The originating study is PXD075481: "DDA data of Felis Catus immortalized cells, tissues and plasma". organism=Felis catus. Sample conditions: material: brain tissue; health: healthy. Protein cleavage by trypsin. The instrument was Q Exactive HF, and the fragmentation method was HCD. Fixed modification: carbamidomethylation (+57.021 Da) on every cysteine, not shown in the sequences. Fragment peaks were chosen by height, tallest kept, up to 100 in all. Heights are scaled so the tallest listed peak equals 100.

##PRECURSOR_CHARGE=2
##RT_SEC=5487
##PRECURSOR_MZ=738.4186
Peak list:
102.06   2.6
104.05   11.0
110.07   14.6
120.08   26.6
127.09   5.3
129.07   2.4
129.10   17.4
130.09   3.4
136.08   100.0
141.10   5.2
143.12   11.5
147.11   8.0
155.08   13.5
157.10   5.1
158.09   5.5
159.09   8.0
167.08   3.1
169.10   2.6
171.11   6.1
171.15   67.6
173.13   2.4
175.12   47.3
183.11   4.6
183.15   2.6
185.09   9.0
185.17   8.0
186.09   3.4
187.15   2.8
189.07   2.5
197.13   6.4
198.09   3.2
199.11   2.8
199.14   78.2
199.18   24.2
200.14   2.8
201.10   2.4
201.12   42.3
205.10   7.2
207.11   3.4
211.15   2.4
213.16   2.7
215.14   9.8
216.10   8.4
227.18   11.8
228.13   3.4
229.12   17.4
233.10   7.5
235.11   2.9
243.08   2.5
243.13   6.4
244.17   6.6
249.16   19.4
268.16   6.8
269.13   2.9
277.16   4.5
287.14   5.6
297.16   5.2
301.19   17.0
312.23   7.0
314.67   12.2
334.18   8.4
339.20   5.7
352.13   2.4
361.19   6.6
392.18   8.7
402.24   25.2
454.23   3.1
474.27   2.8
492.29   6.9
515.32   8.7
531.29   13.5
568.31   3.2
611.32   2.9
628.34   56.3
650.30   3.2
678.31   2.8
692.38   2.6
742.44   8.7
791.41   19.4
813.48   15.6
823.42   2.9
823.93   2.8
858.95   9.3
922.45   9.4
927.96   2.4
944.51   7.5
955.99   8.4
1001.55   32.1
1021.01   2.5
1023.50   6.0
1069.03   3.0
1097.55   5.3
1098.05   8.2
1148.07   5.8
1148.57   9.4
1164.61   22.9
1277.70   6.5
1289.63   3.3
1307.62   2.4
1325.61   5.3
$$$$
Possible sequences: {"VVIYGMANLLTGPK": "high, 99%"}
Matched intensity: 41%
Backbone bonds with an ion: 10 of 13
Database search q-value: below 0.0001
Organism: Felis catus
Order taken from the database: G5-M6, N8-L9
Fragment annotation:
- immonium M, 104.05
- y1-H2O+, 129.10
- y1-NH3+, 130.09
- immonium Y, 136.08
- y1+, 147.11
- a2+, 171.15
- b2+, 199.14
- y2+, 244.17
- y3+, 301.19
- b3+, 312.23
- internal-IYG, 334.18
- internal-YGM, 352.13
- y4+, 402.24
- y5+, 515.32
- y7+, 742.44
- y8+, 813.48
- y10+, 1001.55
- y11+, 1164.61
- y12+, 1277.70
Probably mixed in: DLYANTVLSGGTTMYPGIADR, charge 3, m/z 739.03; its peaks: y1+ 175.12, b2+ 229.12, y3+ 361.19, b3+ 392.18, y4+ 474.27, y5+ 531.29, y6+ 628.34, b6+ 678.31, y7+ 791.41, y8+ 922.45, y9+ 1023.50, y13+ 1325.61